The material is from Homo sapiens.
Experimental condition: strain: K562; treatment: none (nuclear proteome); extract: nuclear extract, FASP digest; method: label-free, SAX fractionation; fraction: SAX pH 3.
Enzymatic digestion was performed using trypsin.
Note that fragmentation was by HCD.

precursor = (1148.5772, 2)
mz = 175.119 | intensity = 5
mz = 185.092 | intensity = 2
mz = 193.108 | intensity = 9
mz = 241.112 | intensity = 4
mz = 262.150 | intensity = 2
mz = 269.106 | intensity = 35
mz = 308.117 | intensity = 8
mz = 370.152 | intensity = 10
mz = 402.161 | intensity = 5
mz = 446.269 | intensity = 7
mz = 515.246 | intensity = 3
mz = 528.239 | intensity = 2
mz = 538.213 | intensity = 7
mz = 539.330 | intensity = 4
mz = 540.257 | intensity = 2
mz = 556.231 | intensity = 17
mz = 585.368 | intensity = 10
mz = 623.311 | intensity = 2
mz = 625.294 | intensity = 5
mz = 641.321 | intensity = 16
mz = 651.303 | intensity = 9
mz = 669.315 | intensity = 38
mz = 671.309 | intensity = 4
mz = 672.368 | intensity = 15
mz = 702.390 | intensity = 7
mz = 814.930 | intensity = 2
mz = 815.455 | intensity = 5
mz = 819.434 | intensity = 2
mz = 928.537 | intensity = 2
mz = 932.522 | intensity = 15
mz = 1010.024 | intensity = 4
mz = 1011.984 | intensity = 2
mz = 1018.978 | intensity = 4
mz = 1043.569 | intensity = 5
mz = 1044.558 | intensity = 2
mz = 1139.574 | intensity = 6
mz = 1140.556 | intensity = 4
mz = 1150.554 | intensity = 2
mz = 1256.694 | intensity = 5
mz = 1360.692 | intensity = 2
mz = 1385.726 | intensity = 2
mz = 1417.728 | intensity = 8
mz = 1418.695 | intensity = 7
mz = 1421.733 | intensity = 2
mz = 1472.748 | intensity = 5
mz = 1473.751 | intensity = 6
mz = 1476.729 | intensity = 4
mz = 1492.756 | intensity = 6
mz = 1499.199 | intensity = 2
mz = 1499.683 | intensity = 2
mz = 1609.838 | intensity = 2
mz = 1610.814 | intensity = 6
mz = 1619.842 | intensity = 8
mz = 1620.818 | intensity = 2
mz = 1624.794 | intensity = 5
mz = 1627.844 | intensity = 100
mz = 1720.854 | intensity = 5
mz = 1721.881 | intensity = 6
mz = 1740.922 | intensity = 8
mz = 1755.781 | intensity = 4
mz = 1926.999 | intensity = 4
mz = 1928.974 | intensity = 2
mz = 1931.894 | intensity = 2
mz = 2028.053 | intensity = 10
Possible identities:
- HMTWIPLGNQADLFPEGTIR | 0.99
Modified residues: none
Monoisotopic mass: 2295.1470 Da
Matched intensity: 67%
Protein match: DNA-directed RNA polymerases I and III subunit RPAC1 (POLR1C, O15160)
Organism: Homo sapiens
Identified fragments:
mz = 175.119 | intensity = 5 | label = y1
mz = 185.092 | intensity = 2 | label = unknown
mz = 193.108 | intensity = 9 | label = unknown
mz = 241.112 | intensity = 4 | label = a2
mz = 262.150 | intensity = 2 | label = unknown
mz = 269.106 | intensity = 35 | label = b2
mz = 308.117 | intensity = 8 | label = unknown
mz = 370.152 | intensity = 10 | label = b3
mz = 402.161 | intensity = 5 | label = unknown
mz = 446.269 | intensity = 7 | label = y4
mz = 515.246 | intensity = 3 | label = unknown
mz = 528.239 | intensity = 2 | label = a4
mz = 538.213 | intensity = 7 | label = b4-18
mz = 539.330 | intensity = 4 | label = unknown
mz = 540.257 | intensity = 2 | label = unknown
mz = 556.231 | intensity = 17 | label = b4
mz = 585.368 | intensity = 10 | label = unknown
mz = 623.311 | intensity = 2 | label = unknown
mz = 625.294 | intensity = 5 | label = unknown
mz = 641.321 | intensity = 16 | label = a5
mz = 651.303 | intensity = 9 | label = b5-18
mz = 669.315 | intensity = 38 | label = b5
mz = 671.309 | intensity = 4 | label = unknown
mz = 672.368 | intensity = 15 | label = y6
mz = 702.390 | intensity = 7 | label = unknown
mz = 814.930 | intensity = 2 | label = unknown
mz = 815.455 | intensity = 5 | label = unknown
mz = 819.434 | intensity = 2 | label = y7
mz = 928.537 | intensity = 2 | label = unknown
mz = 932.522 | intensity = 15 | label = y8
mz = 1010.024 | intensity = 4 | label = unknown
mz = 1011.984 | intensity = 2 | label = unknown
mz = 1018.978 | intensity = 4 | label = unknown
mz = 1043.569 | intensity = 5 | label = unknown
mz = 1044.558 | intensity = 2 | label = unknown
mz = 1139.574 | intensity = 6 | label = prec-18^2+
mz = 1140.556 | intensity = 4 | label = unknown
mz = 1150.554 | intensity = 2 | label = unknown
mz = 1256.694 | intensity = 5 | label = unknown
mz = 1360.692 | intensity = 2 | label = y12
mz = 1385.726 | intensity = 2 | label = unknown
mz = 1417.728 | intensity = 8 | label = y13
mz = 1418.695 | intensity = 7 | label = unknown
mz = 1421.733 | intensity = 2 | label = unknown
mz = 1472.748 | intensity = 5 | label = unknown
mz = 1473.751 | intensity = 6 | label = unknown
mz = 1476.729 | intensity = 4 | label = unknown
mz = 1492.756 | intensity = 6 | label = unknown
mz = 1499.199 | intensity = 2 | label = unknown
mz = 1499.683 | intensity = 2 | label = unknown
mz = 1609.838 | intensity = 2 | label = y15-18
mz = 1610.814 | intensity = 6 | label = y15-17
mz = 1619.842 | intensity = 8 | label = unknown
mz = 1620.818 | intensity = 2 | label = unknown
mz = 1624.794 | intensity = 5 | label = b14
mz = 1627.844 | intensity = 100 | label = y15
mz = 1720.854 | intensity = 5 | label = unknown
mz = 1721.881 | intensity = 6 | label = unknown
mz = 1740.922 | intensity = 8 | label = y16
mz = 1755.781 | intensity = 4 | label = unknown
mz = 1926.999 | intensity = 4 | label = y17
mz = 1928.974 | intensity = 2 | label = unknown
mz = 1931.894 | intensity = 2 | label = unknown
mz = 2028.053 | intensity = 10 | label = y18
Probable second peptide in the scan: YDPSLTFSENVDLTEPIISR (2+), giving y2 (262.150) | y5 (585.368) | y9 (1043.569) | y12 (1385.726) | y13 (1472.748)